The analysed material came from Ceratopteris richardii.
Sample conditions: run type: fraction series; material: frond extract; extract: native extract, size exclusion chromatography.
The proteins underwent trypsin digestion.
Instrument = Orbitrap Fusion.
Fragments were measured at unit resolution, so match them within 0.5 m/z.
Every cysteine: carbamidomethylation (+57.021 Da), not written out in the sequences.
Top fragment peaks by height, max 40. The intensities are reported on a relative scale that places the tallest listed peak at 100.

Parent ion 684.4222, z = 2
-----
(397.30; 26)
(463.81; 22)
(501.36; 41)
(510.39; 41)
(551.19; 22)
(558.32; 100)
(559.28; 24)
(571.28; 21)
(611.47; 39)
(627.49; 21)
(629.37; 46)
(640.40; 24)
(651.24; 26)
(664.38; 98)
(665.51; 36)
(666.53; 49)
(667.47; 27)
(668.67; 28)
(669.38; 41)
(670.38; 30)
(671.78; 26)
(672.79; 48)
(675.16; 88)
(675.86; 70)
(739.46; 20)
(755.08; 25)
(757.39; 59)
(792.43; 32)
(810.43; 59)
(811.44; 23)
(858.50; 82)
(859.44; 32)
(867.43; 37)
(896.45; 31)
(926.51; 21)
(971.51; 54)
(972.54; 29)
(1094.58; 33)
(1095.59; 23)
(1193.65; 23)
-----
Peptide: GLLILTAGAGNIVR, probability 99%
Modifications: none
Molecular formula: C61H110N18O17
Precursor error: +0.2 ppm
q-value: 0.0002
Identified fragments: {"558.32": "y5", "675.16": "precursor-H2O²⁺", "858.50": "y9", "757.39": "y8", "810.43": "b9", "971.51": "y10", "629.37": "y6", "501.36": "y4", "510.39": "b5", "611.47": "b6", "867.43": "b10", "1094.58": "b12", "859.44": "y9 13C", "972.54": "y10 13C", "397.30": "b4", "559.28": "y5 13C", "811.44": "b9 13C", "1095.59": "b12 13C", "1193.65": "b13", "739.46": "b8"}